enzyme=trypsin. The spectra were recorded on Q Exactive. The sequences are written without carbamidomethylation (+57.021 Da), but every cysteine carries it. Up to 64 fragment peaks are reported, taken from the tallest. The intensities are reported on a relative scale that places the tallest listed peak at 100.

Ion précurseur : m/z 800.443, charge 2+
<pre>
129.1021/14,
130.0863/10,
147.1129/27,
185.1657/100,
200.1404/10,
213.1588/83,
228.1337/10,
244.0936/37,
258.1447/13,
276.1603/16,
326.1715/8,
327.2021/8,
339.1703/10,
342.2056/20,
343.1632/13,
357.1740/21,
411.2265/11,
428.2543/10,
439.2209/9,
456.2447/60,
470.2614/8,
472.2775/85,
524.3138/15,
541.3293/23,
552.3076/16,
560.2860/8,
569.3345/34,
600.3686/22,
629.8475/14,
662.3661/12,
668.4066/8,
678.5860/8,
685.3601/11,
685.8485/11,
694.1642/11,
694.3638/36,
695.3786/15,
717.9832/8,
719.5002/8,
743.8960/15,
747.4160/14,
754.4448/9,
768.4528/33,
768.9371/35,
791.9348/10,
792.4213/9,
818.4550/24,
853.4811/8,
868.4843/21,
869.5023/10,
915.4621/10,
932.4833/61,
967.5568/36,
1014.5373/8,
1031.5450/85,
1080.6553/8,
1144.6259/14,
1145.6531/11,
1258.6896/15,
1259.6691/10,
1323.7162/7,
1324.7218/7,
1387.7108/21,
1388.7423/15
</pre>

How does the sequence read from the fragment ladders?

The precursor sits at m/z 800.443 with charge 2+, so the neutral mass is 1598.871 Da.

From the C-terminus, the y series, with water plus one proton (19.018) as its origin:
y1 147.1129: +128.0951 = K
y2 276.1603: +129.0474 = E
y4 472.2775: +196.1172 = a gap, perhaps P + V
y5 600.3686: +128.0911 = K
y6 747.4160: +147.0474 = M(+15.99)
y7 818.4550: +71.0390 = A
y8 932.4833: +114.0283 = N
y9 1031.5450: +99.0617 = V
y10 1144.6259: +113.0809 = L/I
y12 1387.7108: +243.0849 = a gap, perhaps D + Q, or E + N, or G + W
Mass difference, last y ion to MH+: 212.17 = a gap, perhaps L/I + V

b series, read from the N-terminus, beginning at a proton (1.007):
b2 213.1588: +212.1515 = a gap, perhaps L/I + V
b3 342.2056: +129.0468 = E
b4 456.2447: +114.0391 = N
b5 569.3345: +113.0898 = L/I
b6 668.4066: +99.0721 = V
b8 853.4811: +185.0745 = a gap, perhaps A + N, or G + Q
b 1324.7218: +471.2407 = a gap that this step does not resolve
Spacing between the final b ion and MH+ minus water: 257.15 = a gap, perhaps E + K, or R + T

What the steps support is (212.1515 Da)ENLVNAM[Oxidation]K(196.1172 Da)EK; they leave the rest open. Mass does not tell L from I, so L stands for either.

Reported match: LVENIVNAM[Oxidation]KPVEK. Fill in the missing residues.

212.1515 = LV (calculated 212.152)
196.1172 = PV (calculated 196.121)
Total: 1598.870 Da calculated, 1598.871 Da from the precursor.

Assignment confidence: 0.99
Matched peaks: 147.1129 (y1), 276.1603 (y2), 472.2775 (y4), 600.3686 (y5), 747.4160 (y6), 818.4550 (y7), 932.4833 (y8), 1031.5450 (y9), 1144.6259 (y10), 1258.6896 (y11), 629.8475 (y11 2+), 1387.7108 (y12), 694.3638 (y12 2+), 743.8960 (y13 2+), 213.1588 (b2), 342.2056 (b3), 456.2447 (b4), 569.3345 (b5), 668.4066 (b6), 853.4811 (b8), 1324.7218 (b12), 129.1021 (y1-H2O), 130.0863 (y1-NH3), 258.1447 (y2-H2O), 754.4448 (y7-CH4SO), 868.4843 (y8-CH4SO), 915.4621 (y8-NH3), 967.5568 (y9-CH4SO), 1014.5373 (y9-NH3), 662.3661 (y12-CH4SO 2+), 685.3601 (y12-H2O 2+), 685.8485 (y12-NH3 2+), 439.2209 (b4-NH3), 552.3076 (b5-NH3), 185.1657 (a2), 791.9348 (prec-NH3 2+), 200.1404 (int(NI-CO)), 228.1337 (int(NI)), 244.0936 (int(EN)), 326.1715 (int(PVE)), 327.2021 (int(NIV)), 343.1632 (int(VEN))